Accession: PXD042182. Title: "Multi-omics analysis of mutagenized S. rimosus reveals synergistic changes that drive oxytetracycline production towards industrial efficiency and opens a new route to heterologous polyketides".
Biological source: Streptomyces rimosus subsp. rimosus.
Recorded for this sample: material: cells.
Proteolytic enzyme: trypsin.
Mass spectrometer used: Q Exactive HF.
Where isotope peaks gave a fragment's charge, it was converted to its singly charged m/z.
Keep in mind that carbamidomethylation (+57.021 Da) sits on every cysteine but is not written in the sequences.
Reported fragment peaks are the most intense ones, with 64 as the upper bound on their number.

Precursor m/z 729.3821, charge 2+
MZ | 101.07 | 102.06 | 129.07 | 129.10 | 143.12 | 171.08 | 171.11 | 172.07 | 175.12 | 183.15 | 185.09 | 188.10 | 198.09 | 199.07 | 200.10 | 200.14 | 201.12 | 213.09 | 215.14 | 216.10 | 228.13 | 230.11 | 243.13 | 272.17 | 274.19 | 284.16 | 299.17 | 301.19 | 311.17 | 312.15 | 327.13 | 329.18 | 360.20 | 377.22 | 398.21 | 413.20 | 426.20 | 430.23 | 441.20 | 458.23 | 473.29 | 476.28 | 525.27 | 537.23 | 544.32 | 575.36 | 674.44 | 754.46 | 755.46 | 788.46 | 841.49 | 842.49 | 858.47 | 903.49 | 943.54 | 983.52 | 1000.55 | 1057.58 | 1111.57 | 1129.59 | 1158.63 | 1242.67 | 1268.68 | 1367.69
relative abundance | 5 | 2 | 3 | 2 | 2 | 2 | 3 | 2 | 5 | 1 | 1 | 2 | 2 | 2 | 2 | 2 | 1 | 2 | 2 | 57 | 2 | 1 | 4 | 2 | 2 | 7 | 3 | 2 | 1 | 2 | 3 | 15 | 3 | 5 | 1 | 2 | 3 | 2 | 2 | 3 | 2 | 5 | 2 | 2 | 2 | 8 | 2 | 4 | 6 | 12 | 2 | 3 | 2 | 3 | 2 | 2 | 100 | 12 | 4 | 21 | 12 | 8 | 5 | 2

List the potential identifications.
TNIEPDNVVVTTR
Confidence: 0.99

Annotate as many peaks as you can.
E immonium (102.06); y1+ (175.12); PD-CO internal (185.09); a2+ (188.10); b2-H2O+ (198.09); b2-NH3+ (199.07); NI-CO internal (200.14); VT internal (201.12); PD internal (213.09); IE-CO internal (215.14); b2+ (216.10); NI internal (228.13); IE internal (243.13); a3+ (301.19); b3-H2O+ (311.17); b3-NH3+ (312.15); PDN internal (327.13); b3+ (329.18); y3+ (377.22); PDNV internal (426.20); a4+ (430.23); b4-NH3+ (441.20); b4+ (458.23); y4+ (476.28); PDNVV internal (525.27); y5+ (575.36); y7+ (788.46); y8+ (903.49); y9-NH3+ (983.52); y9+ (1000.55); y10-H2O+ (1111.57); y10+ (1129.59); y11+ (1242.67)

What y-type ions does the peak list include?
y1, y3, y4, y5, y7, y8, y9, y10 and y11.

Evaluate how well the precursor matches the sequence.
The error is -1.7 ppm, given a calculated m/z of 729.3834.